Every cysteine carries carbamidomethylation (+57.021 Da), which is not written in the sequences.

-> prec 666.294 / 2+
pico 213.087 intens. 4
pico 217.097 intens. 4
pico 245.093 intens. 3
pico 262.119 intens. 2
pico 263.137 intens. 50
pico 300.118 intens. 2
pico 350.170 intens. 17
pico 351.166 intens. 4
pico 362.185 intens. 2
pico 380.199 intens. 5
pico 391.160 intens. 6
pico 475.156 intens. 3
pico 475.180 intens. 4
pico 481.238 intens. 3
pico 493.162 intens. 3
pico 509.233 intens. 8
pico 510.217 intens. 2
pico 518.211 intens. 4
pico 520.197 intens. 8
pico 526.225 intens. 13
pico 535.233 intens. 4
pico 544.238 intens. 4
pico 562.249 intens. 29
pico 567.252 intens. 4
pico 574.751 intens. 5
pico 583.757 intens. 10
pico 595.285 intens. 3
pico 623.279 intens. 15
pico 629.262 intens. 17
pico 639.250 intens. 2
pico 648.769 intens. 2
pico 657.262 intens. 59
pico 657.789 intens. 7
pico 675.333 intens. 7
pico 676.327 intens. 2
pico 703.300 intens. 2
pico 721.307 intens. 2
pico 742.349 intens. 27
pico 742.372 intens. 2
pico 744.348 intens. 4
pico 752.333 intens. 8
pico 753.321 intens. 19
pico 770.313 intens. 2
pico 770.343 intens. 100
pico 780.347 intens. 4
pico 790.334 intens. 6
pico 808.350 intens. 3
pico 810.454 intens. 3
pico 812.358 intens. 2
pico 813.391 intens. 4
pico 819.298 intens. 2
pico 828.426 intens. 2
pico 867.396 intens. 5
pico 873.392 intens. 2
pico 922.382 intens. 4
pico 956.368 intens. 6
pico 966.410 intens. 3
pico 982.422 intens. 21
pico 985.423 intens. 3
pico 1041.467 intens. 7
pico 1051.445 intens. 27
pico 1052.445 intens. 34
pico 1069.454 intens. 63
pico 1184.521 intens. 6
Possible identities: {"FNEEHIPDSPF": 0.99}
Elemental formula: C61H82N14O20
Calculated monoisotopic mass: 1330.5830 Da
Explained intensity: 83%
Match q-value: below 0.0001
From protein: Filamin-A (FLNA, P21333)
Position in protein: 2311-2321
Organism: Homo sapiens
Termini: one end was not made by the enzyme
Assignments:
- internal PD, 213.087
- b2-NH3, 245.093
- b2, 262.119
- y2, 263.137
- internal PDS, 300.118
- y3, 350.170
- b3, 391.160
- internal EEHI, 509.233
- b4, 520.197
- b9-H2O++, 526.225
- b9++, 535.233
- y5-H2O, 544.238
- y5, 562.249
- b10-H2O++, 574.751
- b10++, 583.757
- a5, 629.262
- b5-H2O, 639.250
- b5, 657.262
- precursor-NH3++, 657.789
- y6, 675.333
- a6, 742.349
- b6-H2O, 752.333
- b6-NH3, 753.321
- b6, 770.343
- b7, 867.396
- b8, 982.422
- a9, 1041.467
- b9-H2O, 1051.445
- b9-H2O 13C, 1052.445
- b9, 1069.454
- y10, 1184.521

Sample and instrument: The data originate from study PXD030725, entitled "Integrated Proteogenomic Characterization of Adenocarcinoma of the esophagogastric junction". This one is from Homo sapiens. Conditions of this sample: material: esophagogastric junction tissue. The protease used was trypsin. Recorded on autoflex.